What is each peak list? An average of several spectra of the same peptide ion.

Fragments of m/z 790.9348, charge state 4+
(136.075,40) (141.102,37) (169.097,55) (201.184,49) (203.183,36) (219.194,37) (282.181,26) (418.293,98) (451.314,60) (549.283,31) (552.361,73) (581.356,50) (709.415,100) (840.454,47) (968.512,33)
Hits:
1) [iTRAQ8plex]-LYQMQETGALLFPAINVNDSVTK[iTRAQ8plex] (0.90)
Monoisotopic mass: 3159.7099 Da; Matched intensity: 80%; Bond coverage: 7 of 22; Species: Arabidopsis thaliana; Order not shown by the fragments: E6-V21
Peak identities: y1 = 451.314; y2 = 552.361; b1 = 418.293; b2 = 581.356; b3 = 709.415; b4 = 840.454; b5 = 968.512; internal PA-CO = 141.102; internal PA = 169.097; internal PAI = 282.181; Imm-Y = 136.075

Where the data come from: Sample origin: Arabidopsis thaliana. Fragment ions were generated by HCD.